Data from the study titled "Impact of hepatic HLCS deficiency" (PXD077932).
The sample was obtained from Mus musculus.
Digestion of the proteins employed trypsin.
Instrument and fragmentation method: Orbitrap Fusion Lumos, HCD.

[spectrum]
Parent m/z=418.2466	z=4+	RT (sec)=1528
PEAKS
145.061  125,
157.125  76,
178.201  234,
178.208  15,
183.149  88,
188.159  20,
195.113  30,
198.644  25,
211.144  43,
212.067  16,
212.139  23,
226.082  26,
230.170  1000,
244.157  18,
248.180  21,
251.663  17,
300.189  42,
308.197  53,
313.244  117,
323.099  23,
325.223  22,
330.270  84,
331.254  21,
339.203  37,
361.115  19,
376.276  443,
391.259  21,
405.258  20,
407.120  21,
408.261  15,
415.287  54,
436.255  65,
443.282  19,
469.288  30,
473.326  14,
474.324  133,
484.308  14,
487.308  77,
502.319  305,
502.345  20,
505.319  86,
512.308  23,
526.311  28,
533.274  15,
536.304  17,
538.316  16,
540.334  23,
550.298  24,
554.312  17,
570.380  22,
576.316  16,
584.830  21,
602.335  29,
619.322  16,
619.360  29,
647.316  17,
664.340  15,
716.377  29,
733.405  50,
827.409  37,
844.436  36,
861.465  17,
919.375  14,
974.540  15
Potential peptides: {"SGK[TMT6plex]PPLQNNEK[TMT6plex]": 0.99}
Mods: a TMT 6/10/11-plex tag on K3 and a TMT 6/10/11-plex tag on K11; Chemical formula: C67[13C]8H126N18[15N]2O22; Mass error: +0.5 ppm; Bond coverage: 9 of 10; Organism: Mus musculus
Assigned peaks: b2 (145.061), cleaved tag (230.170), y2-H2O++ (244.157), b3++ (251.663), b4++ (300.189), internal PPL (308.197), internal PLQ (339.203), y1 (376.276), b6++ (405.258), internal PPLQ (436.255), b7++ (469.288), a3 (474.324), b3-H2O (484.308), y2-H2O (487.308), b3 (502.319), y2 (505.319), b8++ (526.311), y7++ (536.304), internal PPLQN (550.298), y8-NH3++ (576.316), y8++ (584.830), y3-NH3 (602.335), y3 (619.360), internal PPLQNN (664.340), y4-NH3 (716.377), y4 (733.405), y5-NH3 (844.436), y5 (861.465), y6 (974.540)